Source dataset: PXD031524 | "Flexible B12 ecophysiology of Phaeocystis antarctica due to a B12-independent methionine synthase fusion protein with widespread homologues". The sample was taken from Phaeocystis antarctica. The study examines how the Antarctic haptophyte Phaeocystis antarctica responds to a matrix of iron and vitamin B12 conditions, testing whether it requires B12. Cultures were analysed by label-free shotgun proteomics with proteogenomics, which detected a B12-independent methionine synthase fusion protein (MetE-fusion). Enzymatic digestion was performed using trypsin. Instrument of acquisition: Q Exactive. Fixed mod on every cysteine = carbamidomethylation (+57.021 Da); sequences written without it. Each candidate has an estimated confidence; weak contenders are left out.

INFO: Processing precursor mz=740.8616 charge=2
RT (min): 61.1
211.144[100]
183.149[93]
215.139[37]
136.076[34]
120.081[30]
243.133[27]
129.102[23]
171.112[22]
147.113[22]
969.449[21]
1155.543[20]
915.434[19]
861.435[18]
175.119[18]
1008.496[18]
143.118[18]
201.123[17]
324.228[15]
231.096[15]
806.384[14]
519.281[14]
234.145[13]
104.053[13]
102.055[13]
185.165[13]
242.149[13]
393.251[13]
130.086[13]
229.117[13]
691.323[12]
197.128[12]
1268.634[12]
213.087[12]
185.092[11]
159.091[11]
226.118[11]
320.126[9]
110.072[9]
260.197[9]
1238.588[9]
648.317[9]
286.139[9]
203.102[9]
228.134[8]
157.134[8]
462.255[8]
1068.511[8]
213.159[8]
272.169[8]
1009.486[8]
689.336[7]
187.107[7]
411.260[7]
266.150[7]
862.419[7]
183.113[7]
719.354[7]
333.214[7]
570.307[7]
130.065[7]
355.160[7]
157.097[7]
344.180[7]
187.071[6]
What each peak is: 147.113: y1, 260.197: y2, 462.255: y4, 691.323: y6, 861.435: y8, 1008.496: y9, 1238.588: y11, 243.133: b2, 344.180: b3, 129.102: y1-H2O, 130.086: y1-NH3, 215.139: a2, 102.055: immonium E, 120.081: immonium F
Suggested sequence: LETEFGINDSDLK (confident, 99%)
Modifications: none | Chemical formula: C64H101N15O25 | Calculated mass: 1479.7093 Da | Mass error: -0.4 ppm | Intensity explained: 25% | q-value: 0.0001 | From protein: Transketolase-like pyrimidine-binding domain-containing protein (PANT1444_LOCUS12435, A0A6T7SKE6) | Residues: 91-103 | Protein's organism: Phaeocystis antarctica | Observed mass: 1479.709 Da | Stretches of unproven order: L1-E2, G6-I7, N8-D9, S10-D11